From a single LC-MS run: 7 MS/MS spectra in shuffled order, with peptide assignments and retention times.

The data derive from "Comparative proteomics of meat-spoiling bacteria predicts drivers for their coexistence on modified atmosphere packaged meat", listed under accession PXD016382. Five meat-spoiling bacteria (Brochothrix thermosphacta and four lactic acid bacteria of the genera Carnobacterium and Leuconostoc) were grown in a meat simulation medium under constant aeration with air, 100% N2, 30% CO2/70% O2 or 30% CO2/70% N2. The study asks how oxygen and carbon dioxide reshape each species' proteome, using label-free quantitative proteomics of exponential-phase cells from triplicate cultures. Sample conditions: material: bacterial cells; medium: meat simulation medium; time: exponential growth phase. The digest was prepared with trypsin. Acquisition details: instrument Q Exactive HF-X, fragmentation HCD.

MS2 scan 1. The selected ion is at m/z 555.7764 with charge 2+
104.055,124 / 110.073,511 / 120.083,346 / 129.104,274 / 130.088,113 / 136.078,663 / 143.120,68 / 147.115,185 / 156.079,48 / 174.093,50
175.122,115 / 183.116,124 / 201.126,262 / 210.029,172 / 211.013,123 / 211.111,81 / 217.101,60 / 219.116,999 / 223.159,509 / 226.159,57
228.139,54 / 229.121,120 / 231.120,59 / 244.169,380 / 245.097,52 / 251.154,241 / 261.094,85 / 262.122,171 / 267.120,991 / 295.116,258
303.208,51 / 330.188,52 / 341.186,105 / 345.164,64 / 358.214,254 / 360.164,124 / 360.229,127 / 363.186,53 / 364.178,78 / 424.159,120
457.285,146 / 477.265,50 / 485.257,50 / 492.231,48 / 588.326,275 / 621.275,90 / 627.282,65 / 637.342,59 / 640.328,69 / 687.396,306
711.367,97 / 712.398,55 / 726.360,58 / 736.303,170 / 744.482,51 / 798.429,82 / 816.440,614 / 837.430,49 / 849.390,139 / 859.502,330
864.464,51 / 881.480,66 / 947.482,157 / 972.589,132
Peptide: YMEVMVNPK - 99%
Peak labels:
104.055,124 (immonium M) / 110.073,511 (n/a) / 120.083,346 (n/a) / 129.104,274 (y1-H2O) / 130.088,113 (y1-NH3) / 136.078,663 (immonium Y) / 143.120,68 (n/a) / 147.115,185 (y1) / 156.079,48 (n/a) / 174.093,50 (n/a)
175.122,115 (n/a) / 183.116,124 (n/a) / 201.126,262 (internal EV-CO) / 210.029,172 (n/a) / 211.013,123 (n/a) / 211.111,81 (internal EV-H2O) / 217.101,60 (n/a) / 219.116,999 (n/a) / 223.159,509 (n/a) / 226.159,57 (y2-H2O)
228.139,54 (n/a) / 229.121,120 (internal EV) / 231.120,59 (internal VM) / 244.169,380 (y2) / 245.097,52 (n/a) / 251.154,241 (n/a) / 261.094,85 (internal ME) / 262.122,171 (n/a) / 267.120,991 (a2) / 295.116,258 (b2)
303.208,51 (n/a) / 330.188,52 (internal VMV) / 341.186,105 (y3-NH3) / 345.164,64 (internal MVN) / 358.214,254 (y3) / 360.164,124 (internal MEV) / 360.229,127 (n/a) / 363.186,53 (n/a) / 364.178,78 (n/a) / 424.159,120 (b3)
457.285,146 (y4) / 477.265,50 (n/a) / 485.257,50 (n/a) / 492.231,48 (n/a) / 588.326,275 (y5) / 621.275,90 (n/a) / 627.282,65 (n/a) / 637.342,59 (n/a) / 640.328,69 (n/a) / 687.396,306 (y6)
711.367,97 (n/a) / 712.398,55 (n/a) / 726.360,58 (n/a) / 736.303,170 (n/a) / 744.482,51 (n/a) / 798.429,82 (y7-H2O) / 816.440,614 (y7) / 837.430,49 (n/a) / 849.390,139 (n/a) / 859.502,330 (n/a)
864.464,51 (n/a) / 881.480,66 (n/a) / 947.482,157 (y8) / 972.589,132 (n/a)
Probable co-eluting peptide: HIDASLIGGVK, 2+, precursor 555.33. Ions: b2 251.154, y3 303.208, y4 360.229, b6 637.342, y9 859.502, y10 972.589
Eluted at 41.0 min

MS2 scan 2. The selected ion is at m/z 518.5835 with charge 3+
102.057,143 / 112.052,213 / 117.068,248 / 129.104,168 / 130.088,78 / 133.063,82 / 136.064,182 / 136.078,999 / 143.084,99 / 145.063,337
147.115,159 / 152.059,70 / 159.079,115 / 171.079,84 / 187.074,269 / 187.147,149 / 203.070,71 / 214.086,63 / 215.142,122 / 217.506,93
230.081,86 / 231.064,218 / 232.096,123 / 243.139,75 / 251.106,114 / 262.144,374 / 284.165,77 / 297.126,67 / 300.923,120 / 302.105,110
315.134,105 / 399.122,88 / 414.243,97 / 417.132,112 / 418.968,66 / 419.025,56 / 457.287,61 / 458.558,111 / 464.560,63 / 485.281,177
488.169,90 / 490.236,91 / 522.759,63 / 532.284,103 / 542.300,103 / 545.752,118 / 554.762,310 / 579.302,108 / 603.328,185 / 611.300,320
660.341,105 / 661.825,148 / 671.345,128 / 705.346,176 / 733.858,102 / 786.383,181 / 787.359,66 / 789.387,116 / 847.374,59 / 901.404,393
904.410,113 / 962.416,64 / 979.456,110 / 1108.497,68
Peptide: SGSTIETTM[Oxidation]RPDDK - 99%
Peak labels:
102.057,143 (immonium E) / 112.052,213 (n/a) / 117.068,248 (a2) / 129.104,168 (y1-H2O) / 130.088,78 (y1-NH3) / 133.063,82 (n/a) / 136.064,182 (n/a) / 136.078,999 (n/a) / 143.084,99 (n/a) / 145.063,337 (b2)
147.115,159 (y1) / 152.059,70 (n/a) / 159.079,115 (n/a) / 171.079,84 (n/a) / 187.074,269 (n/a) / 187.147,149 (n/a) / 203.070,71 (n/a) / 214.086,63 (b3-H2O) / 215.142,122 (n/a) / 217.506,93 (n/a)
230.081,86 (n/a) / 231.064,218 (n/a) / 232.096,123 (b3) / 243.139,75 (n/a) / 251.106,114 (n/a) / 262.144,374 (y2) / 284.165,77 (n/a) / 297.126,67 (n/a) / 300.923,120 (n/a) / 302.105,110 (n/a)
315.134,105 (b4-H2O) / 399.122,88 (n/a) / 414.243,97 (n/a) / 417.132,112 (n/a) / 418.968,66 (n/a) / 419.025,56 (n/a) / 457.287,61 (n/a) / 458.558,111 (n/a) / 464.560,63 (n/a) / 485.281,177 (n/a)
488.169,90 (n/a) / 490.236,91 (y8(2+)) / 522.759,63 (y9-CH4SO(2+)) / 532.284,103 (n/a) / 542.300,103 (n/a) / 545.752,118 (y9-H2O(2+)) / 554.762,310 (y9(2+)) / 579.302,108 (y10-CH4SO(2+)) / 603.328,185 (n/a) / 611.300,320 (y10(2+))
660.341,105 (n/a) / 661.825,148 (y11(2+)) / 671.345,128 (n/a) / 705.346,176 (y12(2+)) / 733.858,102 (y13(2+)) / 786.383,181 (n/a) / 787.359,66 (n/a) / 789.387,116 (n/a) / 847.374,59 (n/a) / 901.404,393 (n/a)
904.410,113 (n/a) / 962.416,64 (n/a) / 979.456,110 (y8) / 1108.497,68 (y9)
Eluted at 25.2 min

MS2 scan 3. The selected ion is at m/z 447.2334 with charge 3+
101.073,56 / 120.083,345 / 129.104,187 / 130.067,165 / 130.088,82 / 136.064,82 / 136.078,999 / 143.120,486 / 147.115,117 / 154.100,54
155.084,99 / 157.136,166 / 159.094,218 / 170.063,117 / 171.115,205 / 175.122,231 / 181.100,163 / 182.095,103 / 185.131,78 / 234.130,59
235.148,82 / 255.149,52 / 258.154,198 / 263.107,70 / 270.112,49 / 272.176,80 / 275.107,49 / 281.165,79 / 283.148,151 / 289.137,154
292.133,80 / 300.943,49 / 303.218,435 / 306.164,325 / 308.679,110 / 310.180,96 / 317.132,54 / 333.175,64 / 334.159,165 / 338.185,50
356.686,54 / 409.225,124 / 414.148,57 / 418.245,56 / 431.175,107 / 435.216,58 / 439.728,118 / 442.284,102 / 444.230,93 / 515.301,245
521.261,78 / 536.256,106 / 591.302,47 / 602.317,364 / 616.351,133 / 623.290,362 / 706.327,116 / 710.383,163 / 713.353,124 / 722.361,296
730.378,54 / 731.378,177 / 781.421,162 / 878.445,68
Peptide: QAVYFDTPDKR - 99%
Peak labels:
101.073,56 (a1) / 120.083,345 (immonium F) / 129.104,187 (n/a) / 130.067,165 (n/a) / 130.088,82 (n/a) / 136.064,82 (n/a) / 136.078,999 (immonium Y) / 143.120,486 (n/a) / 147.115,117 (n/a) / 154.100,54 (n/a)
155.084,99 (n/a) / 157.136,166 (n/a) / 159.094,218 (n/a) / 170.063,117 (n/a) / 171.115,205 (n/a) / 175.122,231 (y1) / 181.100,163 (n/a) / 182.095,103 (b2-H2O) / 185.131,78 (n/a) / 234.130,59 (n/a)
235.148,82 (n/a) / 255.149,52 (n/a) / 258.154,198 (y4(2+)) / 263.107,70 (n/a) / 270.112,49 (n/a) / 272.176,80 (n/a) / 275.107,49 (n/a) / 281.165,79 (b3-H2O) / 283.148,151 (n/a) / 289.137,154 (n/a)
292.133,80 (n/a) / 300.943,49 (n/a) / 303.218,435 (y2) / 306.164,325 (n/a) / 308.679,110 (y5(2+)) / 310.180,96 (n/a) / 317.132,54 (n/a) / 333.175,64 (n/a) / 334.159,165 (n/a) / 338.185,50 (n/a)
356.686,54 (n/a) / 409.225,124 (n/a) / 414.148,57 (n/a) / 418.245,56 (y3) / 431.175,107 (n/a) / 435.216,58 (n/a) / 439.728,118 (y7(2+)) / 442.284,102 (n/a) / 444.230,93 (b4-H2O) / 515.301,245 (y4)
521.261,78 (y8(2+)) / 536.256,106 (n/a) / 591.302,47 (b5-H2O) / 602.317,364 (n/a) / 616.351,133 (y5) / 623.290,362 (n/a) / 706.327,116 (b6-H2O) / 710.383,163 (n/a) / 713.353,124 (n/a) / 722.361,296 (n/a)
730.378,54 (n/a) / 731.378,177 (y6) / 781.421,162 (n/a) / 878.445,68 (y7)
Eluted at 34.4 min

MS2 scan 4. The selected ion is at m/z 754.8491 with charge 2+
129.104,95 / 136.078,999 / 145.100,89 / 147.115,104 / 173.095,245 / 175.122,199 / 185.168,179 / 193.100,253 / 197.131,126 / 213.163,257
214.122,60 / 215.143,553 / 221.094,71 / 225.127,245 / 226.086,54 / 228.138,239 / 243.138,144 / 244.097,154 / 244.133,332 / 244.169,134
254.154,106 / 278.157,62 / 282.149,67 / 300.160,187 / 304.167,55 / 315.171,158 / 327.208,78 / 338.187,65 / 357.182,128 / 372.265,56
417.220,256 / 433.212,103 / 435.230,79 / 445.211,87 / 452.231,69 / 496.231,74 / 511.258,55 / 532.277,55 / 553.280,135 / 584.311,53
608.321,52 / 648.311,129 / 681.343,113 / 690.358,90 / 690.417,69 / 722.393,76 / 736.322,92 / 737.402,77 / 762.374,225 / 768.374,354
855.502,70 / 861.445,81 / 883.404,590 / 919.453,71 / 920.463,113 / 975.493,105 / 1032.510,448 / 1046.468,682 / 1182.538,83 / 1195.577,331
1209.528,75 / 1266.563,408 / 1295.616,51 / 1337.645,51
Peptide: ELGYYDSQTNYR - 99%
Peak labels:
129.104,95 (n/a) / 136.078,999 (immonium Y) / 145.100,89 (n/a) / 147.115,104 (n/a) / 173.095,245 (n/a) / 175.122,199 (y1) / 185.168,179 (n/a) / 193.100,253 (internal GY-CO) / 197.131,126 (n/a) / 213.163,257 (n/a)
214.122,60 (n/a) / 215.143,553 (a2) / 221.094,71 (internal GY) / 225.127,245 (b2-H2O) / 226.086,54 (n/a) / 228.138,239 (n/a) / 243.138,144 (b2) / 244.097,154 (n/a) / 244.133,332 (n/a) / 244.169,134 (n/a)
254.154,106 (n/a) / 278.157,62 (n/a) / 282.149,67 (b3-H2O) / 300.160,187 (b3) / 304.167,55 (n/a) / 315.171,158 (n/a) / 327.208,78 (n/a) / 338.187,65 (y2) / 357.182,128 (n/a) / 372.265,56 (n/a)
417.220,256 (n/a) / 433.212,103 (n/a) / 435.230,79 (n/a) / 445.211,87 (b4-H2O) / 452.231,69 (y3) / 496.231,74 (n/a) / 511.258,55 (n/a) / 532.277,55 (n/a) / 553.280,135 (y4) / 584.311,53 (n/a)
608.321,52 (n/a) / 648.311,129 (n/a) / 681.343,113 (y5) / 690.358,90 (n/a) / 690.417,69 (n/a) / 722.393,76 (n/a) / 736.322,92 (n/a) / 737.402,77 (n/a) / 762.374,225 (n/a) / 768.374,354 (y6)
855.502,70 (n/a) / 861.445,81 (n/a) / 883.404,590 (y7) / 919.453,71 (n/a) / 920.463,113 (n/a) / 975.493,105 (n/a) / 1032.510,448 (n/a) / 1046.468,682 (y8) / 1182.538,83 (n/a) / 1195.577,331 (n/a)
1209.528,75 (y9) / 1266.563,408 (y10) / 1295.616,51 (n/a) / 1337.645,51 (n/a)
Probable co-eluting peptide: TAAAYGNVTEVEER, 2+, precursor 755.38. Ions: b2 173.095, b3 244.133, y2 304.167, b4 315.171, y3 433.212, y4 532.277, y6 762.374, y7 861.445, y8 975.493, y9 1032.510, y10 1195.577, y12 1337.645
Eluted at 38.1 min

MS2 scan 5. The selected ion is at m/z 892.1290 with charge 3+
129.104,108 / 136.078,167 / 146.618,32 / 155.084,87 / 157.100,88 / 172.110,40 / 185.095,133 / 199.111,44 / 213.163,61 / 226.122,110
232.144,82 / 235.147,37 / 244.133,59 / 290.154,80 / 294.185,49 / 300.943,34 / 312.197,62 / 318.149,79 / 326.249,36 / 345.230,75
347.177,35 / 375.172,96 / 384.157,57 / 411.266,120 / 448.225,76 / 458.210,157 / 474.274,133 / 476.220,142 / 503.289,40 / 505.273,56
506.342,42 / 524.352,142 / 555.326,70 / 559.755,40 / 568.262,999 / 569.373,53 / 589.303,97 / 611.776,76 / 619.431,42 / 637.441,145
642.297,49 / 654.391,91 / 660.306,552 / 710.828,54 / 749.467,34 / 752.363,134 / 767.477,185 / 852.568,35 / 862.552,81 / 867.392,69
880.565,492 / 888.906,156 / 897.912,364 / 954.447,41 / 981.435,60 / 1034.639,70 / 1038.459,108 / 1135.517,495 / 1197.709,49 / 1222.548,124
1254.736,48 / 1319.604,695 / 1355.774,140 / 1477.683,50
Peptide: DKPTIVLLPGYGTPSPGNDYDELGR - 99%
Peak labels:
129.104,108 (n/a) / 136.078,167 (immonium Y) / 146.618,32 (n/a) / 155.084,87 (internal PG) / 157.100,88 (internal PS-CO) / 172.110,40 (n/a) / 185.095,133 (internal PS) / 199.111,44 (internal PT) / 213.163,61 (internal IV) / 226.122,110 (b2-H2O)
232.144,82 (y2) / 235.147,37 (n/a) / 244.133,59 (b2) / 290.154,80 (n/a) / 294.185,49 (internal PTI-H2O) / 300.943,34 (n/a) / 312.197,62 (internal PTI) / 318.149,79 (internal PGY) / 326.249,36 (internal IVL) / 345.230,75 (y3)
347.177,35 (n/a) / 375.172,96 (internal PGYG) / 384.157,57 (internal PGND) / 411.266,120 (internal PTIV) / 448.225,76 (n/a) / 458.210,157 (n/a) / 474.274,133 (y4) / 476.220,142 (internal PGYGT) / 503.289,40 (n/a) / 505.273,56 (n/a)
506.342,42 (n/a) / 524.352,142 (internal PTIVL) / 555.326,70 (b5) / 559.755,40 (n/a) / 568.262,999 (y10(2+)) / 569.373,53 (n/a) / 589.303,97 (y5) / 611.776,76 (y11(2+)) / 619.431,42 (n/a) / 637.441,145 (internal PTIVLL)
642.297,49 (n/a) / 654.391,91 (b6) / 660.306,552 (y12(2+)) / 710.828,54 (y13(2+)) / 749.467,34 (b7-H2O) / 752.363,134 (y6) / 767.477,185 (b7) / 852.568,35 (a8) / 862.552,81 (b8-H2O) / 867.392,69 (y7)
880.565,492 (b8) / 888.906,156 (y17-H2O(2+)) / 897.912,364 (y17(2+)) / 954.447,41 (y18(2+)) / 981.435,60 (y8) / 1034.639,70 (b10) / 1038.459,108 (y9) / 1135.517,495 (y10) / 1197.709,49 (b11) / 1222.548,124 (y11)
1254.736,48 (b12) / 1319.604,695 (y12) / 1355.774,140 (b13) / 1477.683,50 (y14)
Eluted at 54.9 min

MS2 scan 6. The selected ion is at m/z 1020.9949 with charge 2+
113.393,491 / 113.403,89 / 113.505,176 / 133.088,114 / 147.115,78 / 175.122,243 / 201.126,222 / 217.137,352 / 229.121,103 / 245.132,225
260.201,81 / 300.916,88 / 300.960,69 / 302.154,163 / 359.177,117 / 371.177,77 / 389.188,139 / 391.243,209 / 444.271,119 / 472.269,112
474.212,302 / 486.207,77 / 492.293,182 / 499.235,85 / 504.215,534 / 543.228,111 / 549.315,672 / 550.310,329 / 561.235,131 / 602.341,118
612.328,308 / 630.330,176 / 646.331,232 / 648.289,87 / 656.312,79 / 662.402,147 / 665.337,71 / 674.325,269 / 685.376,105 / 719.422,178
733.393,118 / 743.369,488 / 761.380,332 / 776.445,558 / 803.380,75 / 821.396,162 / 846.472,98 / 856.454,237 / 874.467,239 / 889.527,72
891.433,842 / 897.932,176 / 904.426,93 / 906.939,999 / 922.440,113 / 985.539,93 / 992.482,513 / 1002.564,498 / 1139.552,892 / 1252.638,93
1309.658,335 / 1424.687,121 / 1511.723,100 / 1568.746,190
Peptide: EVPFGSDGIFTPEDFIDR - 99%
Peak labels:
113.393,491 (n/a) / 113.403,89 (n/a) / 113.505,176 (n/a) / 133.088,114 (n/a) / 147.115,78 (n/a) / 175.122,243 (y1) / 201.126,222 (a2) / 217.137,352 (n/a) / 229.121,103 (b2) / 245.132,225 (n/a)
260.201,81 (n/a) / 300.916,88 (n/a) / 300.960,69 (n/a) / 302.154,163 (internal PFG) / 359.177,117 (n/a) / 371.177,77 (n/a) / 389.188,139 (internal PFGS) / 391.243,209 (n/a) / 444.271,119 (n/a) / 472.269,112 (n/a)
474.212,302 (n/a) / 486.207,77 (n/a) / 492.293,182 (n/a) / 499.235,85 (n/a) / 504.215,534 (internal PFGSD) / 543.228,111 (n/a) / 549.315,672 (n/a) / 550.310,329 (y4) / 561.235,131 (internal PFGSDG) / 602.341,118 (n/a)
612.328,308 (n/a) / 630.330,176 (n/a) / 646.331,232 (y11-H2O(2+)) / 648.289,87 (n/a) / 656.312,79 (n/a) / 662.402,147 (n/a) / 665.337,71 (y5) / 674.325,269 (n/a) / 685.376,105 (n/a) / 719.422,178 (n/a)
733.393,118 (n/a) / 743.369,488 (n/a) / 761.380,332 (n/a) / 776.445,558 (n/a) / 803.380,75 (n/a) / 821.396,162 (n/a) / 846.472,98 (n/a) / 856.454,237 (n/a) / 874.467,239 (n/a) / 889.527,72 (n/a)
891.433,842 (y7) / 897.932,176 (y16-H2O(2+)) / 904.426,93 (n/a) / 906.939,999 (y16(2+)) / 922.440,113 (n/a) / 985.539,93 (n/a) / 992.482,513 (y8) / 1002.564,498 (n/a) / 1139.552,892 (y9) / 1252.638,93 (y10)
1309.658,335 (y11) / 1424.687,121 (y12) / 1511.723,100 (y13) / 1568.746,190 (y14)
Eluted at 62.7 min

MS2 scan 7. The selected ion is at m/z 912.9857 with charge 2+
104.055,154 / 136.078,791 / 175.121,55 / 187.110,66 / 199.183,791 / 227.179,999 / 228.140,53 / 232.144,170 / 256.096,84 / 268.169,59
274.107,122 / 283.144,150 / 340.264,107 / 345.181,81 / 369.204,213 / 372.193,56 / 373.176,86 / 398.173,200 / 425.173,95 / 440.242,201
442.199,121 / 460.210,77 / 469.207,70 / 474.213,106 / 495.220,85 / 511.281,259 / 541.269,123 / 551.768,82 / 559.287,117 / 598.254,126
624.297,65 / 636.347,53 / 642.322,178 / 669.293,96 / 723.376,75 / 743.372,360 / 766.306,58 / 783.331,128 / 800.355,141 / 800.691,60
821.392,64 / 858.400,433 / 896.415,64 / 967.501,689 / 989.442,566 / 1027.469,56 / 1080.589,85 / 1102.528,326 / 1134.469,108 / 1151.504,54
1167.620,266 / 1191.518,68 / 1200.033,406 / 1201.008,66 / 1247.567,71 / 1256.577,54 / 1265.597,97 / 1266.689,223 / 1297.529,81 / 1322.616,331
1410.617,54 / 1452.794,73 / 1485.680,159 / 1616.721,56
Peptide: GTDVSVVSIPSFNLFDK - 98%
Peak labels:
104.055,154 (n/a) / 136.078,791 (n/a) / 175.121,55 (n/a) / 187.110,66 (n/a) / 199.183,791 (n/a) / 227.179,999 (n/a) / 228.140,53 (n/a) / 232.144,170 (n/a) / 256.096,84 (b3-H2O) / 268.169,59 (n/a)
274.107,122 (b3) / 283.144,150 (n/a) / 340.264,107 (n/a) / 345.181,81 (a4) / 369.204,213 (n/a) / 372.193,56 (n/a) / 373.176,86 (b4) / 398.173,200 (n/a) / 425.173,95 (n/a) / 440.242,201 (n/a)
442.199,121 (b5-H2O) / 460.210,77 (b5) / 469.207,70 (n/a) / 474.213,106 (n/a) / 495.220,85 (n/a) / 511.281,259 (n/a) / 541.269,123 (b6-H2O) / 551.768,82 (n/a) / 559.287,117 (n/a) / 598.254,126 (n/a)
624.297,65 (n/a) / 636.347,53 (y5) / 642.322,178 (n/a) / 669.293,96 (n/a) / 723.376,75 (n/a) / 743.372,360 (n/a) / 766.306,58 (n/a) / 783.331,128 (n/a) / 800.355,141 (n/a) / 800.691,60 (n/a)
821.392,64 (n/a) / 858.400,433 (n/a) / 896.415,64 (n/a) / 967.501,689 (y8) / 989.442,566 (n/a) / 1027.469,56 (n/a) / 1080.589,85 (y9) / 1102.528,326 (n/a) / 1134.469,108 (n/a) / 1151.504,54 (n/a)
1167.620,266 (y10) / 1191.518,68 (n/a) / 1200.033,406 (n/a) / 1201.008,66 (n/a) / 1247.567,71 (n/a) / 1256.577,54 (n/a) / 1265.597,97 (n/a) / 1266.689,223 (y11) / 1297.529,81 (n/a) / 1322.616,331 (n/a)
1410.617,54 (n/a) / 1452.794,73 (y13) / 1485.680,159 (n/a) / 1616.721,56 (n/a)
Probable co-eluting peptide: LILPGQDAEANMYGYLMDTMAAHGR, 3+, precursor 913.44. Ions: y1 175.121, b2 227.179, y2 232.144, b3 340.264, y3 369.204, y4 440.242, y5 511.281, y6 642.322, y7 743.372, y8 858.400, y9 989.442, y10 1102.528, y11 1265.597, y12 1322.616, y13 1485.680, y14 1616.721
Eluted at 62.6 min